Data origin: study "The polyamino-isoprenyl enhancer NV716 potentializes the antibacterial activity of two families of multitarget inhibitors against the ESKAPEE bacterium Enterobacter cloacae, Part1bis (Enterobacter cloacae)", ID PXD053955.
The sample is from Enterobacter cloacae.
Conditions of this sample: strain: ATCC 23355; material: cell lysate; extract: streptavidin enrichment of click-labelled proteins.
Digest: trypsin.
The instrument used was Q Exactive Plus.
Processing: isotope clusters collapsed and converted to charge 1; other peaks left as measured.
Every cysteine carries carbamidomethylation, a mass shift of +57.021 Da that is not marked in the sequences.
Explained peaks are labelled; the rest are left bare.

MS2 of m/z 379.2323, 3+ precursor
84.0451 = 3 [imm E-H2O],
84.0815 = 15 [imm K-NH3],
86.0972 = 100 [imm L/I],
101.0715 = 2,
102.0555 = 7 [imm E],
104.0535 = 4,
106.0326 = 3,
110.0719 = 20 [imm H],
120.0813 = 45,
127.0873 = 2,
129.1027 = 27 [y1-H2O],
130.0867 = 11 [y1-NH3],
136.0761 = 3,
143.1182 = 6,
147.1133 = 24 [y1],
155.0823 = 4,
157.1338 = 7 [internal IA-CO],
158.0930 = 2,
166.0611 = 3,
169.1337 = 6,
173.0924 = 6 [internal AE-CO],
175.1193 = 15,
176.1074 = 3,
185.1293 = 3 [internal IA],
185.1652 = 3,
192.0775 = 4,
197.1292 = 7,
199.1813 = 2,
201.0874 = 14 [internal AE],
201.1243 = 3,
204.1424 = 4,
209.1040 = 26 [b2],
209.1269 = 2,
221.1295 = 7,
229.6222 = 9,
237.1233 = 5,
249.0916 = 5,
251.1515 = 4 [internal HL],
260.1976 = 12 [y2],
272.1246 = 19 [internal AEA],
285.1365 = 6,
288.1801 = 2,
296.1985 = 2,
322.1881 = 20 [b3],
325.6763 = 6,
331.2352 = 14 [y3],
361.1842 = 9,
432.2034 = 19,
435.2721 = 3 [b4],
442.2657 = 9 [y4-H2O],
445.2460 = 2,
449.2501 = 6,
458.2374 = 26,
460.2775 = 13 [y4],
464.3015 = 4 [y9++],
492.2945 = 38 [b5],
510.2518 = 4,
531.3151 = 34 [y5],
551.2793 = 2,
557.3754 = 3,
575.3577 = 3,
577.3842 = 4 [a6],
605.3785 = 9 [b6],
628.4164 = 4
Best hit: AHLIGIAEALK [very strong, 99%]
Modifications: none
Calculated mass: 1134.6761 Da
Share of listed intensity explained: 65%
Backbone bonds with an ion: 9 of 10
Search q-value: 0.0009
Species: Enterobacter cloacae
Precursor neutral mass: 1134.675 Da
Termini: one end was not made by the enzyme
Residues the ladder does not order: A1-H2